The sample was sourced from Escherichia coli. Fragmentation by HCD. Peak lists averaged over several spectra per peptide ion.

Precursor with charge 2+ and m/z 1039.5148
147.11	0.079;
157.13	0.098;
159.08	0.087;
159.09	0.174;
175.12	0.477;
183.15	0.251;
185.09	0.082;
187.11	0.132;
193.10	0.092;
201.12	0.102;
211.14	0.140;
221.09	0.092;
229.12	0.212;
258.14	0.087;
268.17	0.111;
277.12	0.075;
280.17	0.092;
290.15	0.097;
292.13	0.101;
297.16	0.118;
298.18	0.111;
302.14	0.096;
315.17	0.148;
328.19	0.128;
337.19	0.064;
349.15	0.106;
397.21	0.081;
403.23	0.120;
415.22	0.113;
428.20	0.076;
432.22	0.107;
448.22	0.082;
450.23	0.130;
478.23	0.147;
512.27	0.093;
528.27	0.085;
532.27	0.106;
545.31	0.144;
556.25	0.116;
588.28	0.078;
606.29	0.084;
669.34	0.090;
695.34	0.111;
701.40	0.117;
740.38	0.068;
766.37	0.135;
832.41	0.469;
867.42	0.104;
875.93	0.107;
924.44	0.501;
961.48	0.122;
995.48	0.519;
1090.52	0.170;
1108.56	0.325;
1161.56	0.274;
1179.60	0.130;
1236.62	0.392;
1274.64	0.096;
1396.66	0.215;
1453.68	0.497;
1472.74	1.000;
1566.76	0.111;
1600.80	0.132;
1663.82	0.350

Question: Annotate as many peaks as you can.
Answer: 175.12 y1 | 290.15 y2 | 403.23 y3 | 532.27 y4 | 695.34 y5 | 766.37 y6 | 867.42 y7 | 924.44 y8 | 995.48 y9 | 1108.56 y10 | 1179.60 y11 | 1236.62 y12 | 1396.66 y13 | 1453.68 y14 | 1566.76 y15 | 1663.82 y16 | 832.41 y16^2 | 875.93 y17^2 | 229.12 b2 | 328.19 b3 | 415.22 b4 | 512.27 b5 | 397.21 b4-H2O | 201.12 a2 | 159.08 internal-GT | 183.15 internal-PL-CO | 185.09 internal-SP | 187.11 internal-VS | 211.14 internal-PL | 268.17 internal-PLG | 280.17 internal-SPL-H2O | 298.18 internal-SPL | 302.14 internal-DVS | 428.20 internal-PLGC(cam) | 556.25 internal-PLGC(cam)GA

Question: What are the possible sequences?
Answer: LDVSPLGC(cam)GALAGTAYEIDR
Assignment confidence: high, 99%

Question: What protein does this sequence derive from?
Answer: Argininosuccinate lyase (argH, P11447), residues 190 to 209.